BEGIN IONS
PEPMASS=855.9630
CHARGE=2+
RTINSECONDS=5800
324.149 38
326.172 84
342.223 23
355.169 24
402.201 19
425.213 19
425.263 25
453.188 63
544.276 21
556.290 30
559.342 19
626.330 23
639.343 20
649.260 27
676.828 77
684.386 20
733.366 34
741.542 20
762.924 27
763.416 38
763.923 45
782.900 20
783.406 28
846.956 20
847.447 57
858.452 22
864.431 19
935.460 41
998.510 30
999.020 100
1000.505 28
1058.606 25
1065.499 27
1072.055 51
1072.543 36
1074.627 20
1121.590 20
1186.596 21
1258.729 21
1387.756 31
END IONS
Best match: WHESIKEELEALVK (confidence 99%)
PTMs: none
Theoretical neutral mass: 1709.8988 Da
Error: +7.4 ppm
Share of listed intensity explained: 35%
Backbone bonds with an ion: 8 of 13
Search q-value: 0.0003
Protein match: Dihydropyrimidinase-related protein 4 (DPYSL4, O14531)
Residues: 144-157
Neutral mass: 1709.911 Da
Residues the ladder does not order: S4-I5, K6-L9, E10-A11
Peak identities: 676.828 b11++; 453.188 b3+; 847.447 precursor-NH3++; 324.149 b2+; 733.366 b12++; 1387.756 y12+; 783.406 b13++ isotope; 762.924 y13++; 1058.606 y9+; 1258.729 y11+; 846.956 precursor-H2O++; 782.900 b13++; 559.342 y5+

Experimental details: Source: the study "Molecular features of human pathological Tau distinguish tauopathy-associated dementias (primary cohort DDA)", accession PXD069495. Sample species: Homo sapiens. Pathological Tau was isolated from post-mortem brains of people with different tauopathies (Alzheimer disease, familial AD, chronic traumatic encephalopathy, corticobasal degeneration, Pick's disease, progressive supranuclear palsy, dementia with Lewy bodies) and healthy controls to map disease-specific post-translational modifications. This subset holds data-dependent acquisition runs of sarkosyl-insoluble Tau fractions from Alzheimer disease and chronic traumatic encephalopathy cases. The digestion used trypsin. The data come from timsTOF Pro.